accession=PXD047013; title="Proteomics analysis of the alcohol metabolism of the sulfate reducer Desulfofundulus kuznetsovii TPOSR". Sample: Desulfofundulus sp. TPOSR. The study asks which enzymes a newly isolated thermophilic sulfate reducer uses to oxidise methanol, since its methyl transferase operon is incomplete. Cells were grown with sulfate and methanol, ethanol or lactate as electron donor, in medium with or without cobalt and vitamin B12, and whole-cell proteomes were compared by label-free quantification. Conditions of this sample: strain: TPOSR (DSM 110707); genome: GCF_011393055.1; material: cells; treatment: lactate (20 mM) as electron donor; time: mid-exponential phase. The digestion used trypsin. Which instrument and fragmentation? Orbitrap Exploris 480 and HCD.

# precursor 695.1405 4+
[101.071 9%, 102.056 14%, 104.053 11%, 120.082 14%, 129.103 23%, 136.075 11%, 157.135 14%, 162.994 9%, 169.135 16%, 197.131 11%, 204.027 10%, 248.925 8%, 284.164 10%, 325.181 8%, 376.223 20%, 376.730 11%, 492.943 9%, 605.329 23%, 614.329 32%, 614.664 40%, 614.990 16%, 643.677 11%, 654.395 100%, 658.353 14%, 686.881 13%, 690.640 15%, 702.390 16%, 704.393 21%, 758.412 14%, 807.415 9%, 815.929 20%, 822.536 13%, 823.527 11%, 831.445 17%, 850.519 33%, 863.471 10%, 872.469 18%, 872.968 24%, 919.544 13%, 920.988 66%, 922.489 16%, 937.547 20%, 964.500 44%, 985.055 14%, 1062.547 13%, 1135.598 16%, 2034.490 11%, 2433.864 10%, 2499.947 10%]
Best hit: GRVVLEPVSPLDSLLEELEAEARQK
Reliability: 90%
PTMs: none | Monoisotopic mass: 2776.4971 Da | Intensity explained: 68% | Protein: Looped-hinge helix DNA binding domain-containing protein, AbrB family (SAMN02745219_02088, A0A1M6HR69) | Location: 37-61 | Order not fixed by the main ion series: G1-E6, S13-L14, L15-L18, A20-K25
Peak assignments:
[101.071 9% = Q immonium, 102.056 14% = E immonium, 104.053 11% = unknown, 120.082 14% = unknown, 129.103 23% = y1-H2O, 136.075 11% = unknown, 157.135 14% = unknown, 162.994 9% = unknown, 169.135 16% = PV-CO internal, 197.131 11% = PV internal, 204.027 10% = unknown, 248.925 8% = unknown, 284.164 10% = PVS internal, 325.181 8% = unknown, 376.223 20% = b7 2+, 376.730 11% = unknown, 492.943 9% = unknown, 605.329 23% = unknown, 614.329 32% = y16 3+, 614.664 40% = y16 3+ isotope, 614.990 16% = unknown, 643.677 11% = unknown, 654.395 100% = b6, 658.353 14% = y11 2+, 686.881 13% = unknown, 690.640 15% = precursor-H2O 4+, 702.390 16% = y6, 704.393 21% = unknown, 758.412 14% = y13 2+, 807.415 9% = y14-NH3 2+, 815.929 20% = y14 2+, 822.536 13% = unknown, 823.527 11% = unknown, 831.445 17% = y7, 850.519 33% = b8, 863.471 10% = y15-H2O 2+, 872.469 18% = y15 2+, 872.968 24% = y15 2+ isotope, 919.544 13% = b9-H2O, 920.988 66% = y16 2+, 922.489 16% = unknown, 937.547 20% = b9, 964.500 44% = y17 2+, 985.055 14% = unknown, 1062.547 13% = y19 2+, 1135.598 16% = unknown, 2034.490 11% = unknown, 2433.864 10% = unknown, 2499.947 10% = unknown]